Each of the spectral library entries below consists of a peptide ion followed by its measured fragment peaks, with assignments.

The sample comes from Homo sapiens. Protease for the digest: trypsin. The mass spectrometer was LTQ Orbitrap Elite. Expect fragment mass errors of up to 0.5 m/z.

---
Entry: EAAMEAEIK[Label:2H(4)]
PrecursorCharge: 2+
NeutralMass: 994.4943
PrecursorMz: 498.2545
mz: [489.1,782.4,593.3,464.3,488.3,783.4,309.1,480.2,385.1,213.1,185.1,653.3,398.2,597.3,596.2,486.1,433.2,827.3,490.0,481.2,514.2,724.4,264.2,393.2,714.3,592.2,795.4,362.8,654.3,781.4,585.2,754.3,342.1,562.2,733.4,261.1,655.3,689.1,575.5,151.2]
y: [1.000,0.562,0.495,0.285,0.217,0.214,0.213,0.209,0.194,0.171,0.159,0.156,0.130,0.127,0.125,0.117,0.108,0.100,0.096,0.092,0.078,0.076,0.070,0.066,0.065,0.065,0.062,0.057,0.052,0.051,0.050,0.050,0.045,0.045,0.038,0.036,0.035,0.034,0.034,0.033]
assignment: ["p-H2O++",null,"y5","y4",null,null,null,null,"b4-H2O",null,null,null,"y7++",null,null,null,null,"b8-H2O",null,null,"b5-H2O","y6","y2","y3","b7-H2O",null,"y7","y6++",null,null,"b6-H2O",null,null,null,null,null,null,null,"y5-H2O","y1"]
Estimated confidence: 99%

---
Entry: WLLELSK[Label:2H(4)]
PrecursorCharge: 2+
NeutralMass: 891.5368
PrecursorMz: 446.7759
mz: [438.3,593.4,272.2,300.1,430.1,429.3,666.5,437.4,439.0,255.1,706.6,594.4,175.1,276.2,412.2,428.3,431.1,592.4,480.3,227.1,368.2,283.1,199.1,553.3,761.5,273.1,351.2,301.1,238.1,170.0,159.0,342.0,525.3,333.2,507.9,762.6,665.5,129.9,744.5]
y: [1.000,0.518,0.218,0.179,0.178,0.153,0.109,0.100,0.093,0.069,0.067,0.067,0.065,0.064,0.056,0.051,0.045,0.041,0.041,0.040,0.029,0.029,0.026,0.024,0.024,0.023,0.023,0.019,0.019,0.019,0.018,0.016,0.014,0.013,0.012,0.012,0.012,0.011,0.011]
assignment: [null,"y5","a2","b2",null,null,null,null,null,null,"y6","y5 isotope",null,null,null,null,null,null,"y4",null,null,null,null,null,null,null,"y3",null,null,null,null,null,null,null,null,null,null,null,null]
Estimated confidence: 99%

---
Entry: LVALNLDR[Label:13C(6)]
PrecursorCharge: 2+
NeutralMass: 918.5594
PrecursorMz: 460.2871
mz: [707.4,451.0,213.1,185.1,523.3,442.3,636.4,403.2,438.3,441.3,443.4,403.8,450.1,659.4,284.2,692.5,708.4,706.4,641.4,296.1,274.7,272.2,558.7,354.2,597.6,546.2,369.3,655.4,181.1,261.1,806.5,273.2,632.4,494.3,569.6,577.1,347.1,526.5,263.1,278.1]
y: [1.000,0.632,0.256,0.222,0.195,0.172,0.169,0.136,0.131,0.110,0.101,0.100,0.089,0.089,0.082,0.077,0.062,0.058,0.051,0.051,0.050,0.050,0.048,0.048,0.047,0.045,0.044,0.043,0.041,0.041,0.040,0.039,0.038,0.035,0.035,0.035,0.034,0.034,0.032,0.031]
assignment: ["y6","p-H2O++","b2","a2","y4",null,"y5",null,null,null,null,"y7++",null,null,"b3",null,"y6 isotope",null,null,"y2",null,null,null,"y6++",null,null,"a4",null,"y1",null,"y7",null,null,"b5-NH3",null,null,null,null,null,"y2-H2O"]
Estimated confidence: 99%

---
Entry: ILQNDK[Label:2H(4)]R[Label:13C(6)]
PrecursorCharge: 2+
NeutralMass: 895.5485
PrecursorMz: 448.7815
mz: [313.2,392.1,432.0,670.3,326.9,584.3,430.9,432.9,439.8,416.8,199.0,585.2,280.8,439.1,354.9,442.1,335.6,312.2,671.3,542.2,358.1,227.1,653.5,647.6,334.9,181.1,583.6,567.0,669.4,552.0,503.1,783.4,533.8,555.8,248.2,608.0,715.6,231.2,195.1,230.0]
y: [1.000,0.673,0.628,0.620,0.552,0.521,0.418,0.416,0.406,0.315,0.236,0.210,0.180,0.174,0.164,0.154,0.150,0.148,0.134,0.132,0.131,0.116,0.105,0.104,0.098,0.084,0.069,0.062,0.057,0.053,0.051,0.050,0.048,0.047,0.046,0.041,0.029,0.029,0.028,0.028]
assignment: ["y2","y6++",null,"y5",null,"b5",null,null,"p-H2O++",null,"a2","b5 isotope",null,null,null,null,"y5++",null,"y5 isotope","y4",null,"b2",null,null,null,"y1",null,null,null,null,null,"y6",null,null,null,null,null,null,null,null]
Estimated confidence: 99%

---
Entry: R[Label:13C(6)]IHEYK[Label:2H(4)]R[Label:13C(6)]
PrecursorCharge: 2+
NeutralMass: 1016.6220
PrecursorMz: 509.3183
mz: [500.9,491.8,837.5,446.2,498.3,476.2,500.1,180.9,479.0,492.8,838.3,542.4,415.9,742.3,396.0,371.7,839.2,642.4,705.3,637.5,957.7,856.4,692.1,595.2,840.0,638.9,373.7,867.5,722.2,678.1,723.4,377.2,821.6,854.4,622.8,297.3,617.4,703.9,623.9,325.5]
y: [1.000,0.293,0.240,0.208,0.199,0.142,0.141,0.138,0.127,0.121,0.110,0.099,0.064,0.051,0.051,0.046,0.045,0.043,0.040,0.039,0.036,0.033,0.033,0.031,0.031,0.029,0.026,0.023,0.023,0.023,0.022,0.022,0.022,0.020,0.020,0.019,0.017,0.017,0.016,0.015]
assignment: [null,null,"b6",null,null,"y3","p-H2O++","y1",null,null,"b6 isotope","b4",null,"y5","b3-NH3","y5++",null,null,"b5",null,null,null,null,null,null,null,null,null,null,null,null,null,null,null,null,null,null,null,null,null]
Estimated confidence: 90%

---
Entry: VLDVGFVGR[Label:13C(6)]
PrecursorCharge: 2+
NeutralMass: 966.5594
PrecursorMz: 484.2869
mz: [475.1,474.5,594.1,741.5,755.5,466.3,541.4,427.5,448.9,472.0,632.6,544.5,469.7,425.3,227.2,628.4,213.1,623.6,706.5,383.8,399.3,640.5,199.1,328.2,220.1,605.3,263.2,336.4,371.2,185.1,585.3,631.6,524.5,748.5,739.5,740.5,394.1,235.2,362.2,779.5]
y: [1.000,0.450,0.439,0.363,0.325,0.255,0.219,0.177,0.169,0.166,0.164,0.153,0.141,0.132,0.102,0.102,0.100,0.097,0.097,0.094,0.091,0.086,0.082,0.082,0.081,0.079,0.078,0.076,0.072,0.070,0.065,0.061,0.061,0.060,0.059,0.059,0.059,0.057,0.054,0.053]
assignment: ["p-H2O++",null,null,null,"y7","b5-H2O","y5",null,null,null,null,null,null,null,null,null,"b2",null,null,null,null,"y6",null,"b3",null,null,null,null,null,"a2",null,"b6",null,null,null,null,null,null,null,null]
Estimated confidence: 95%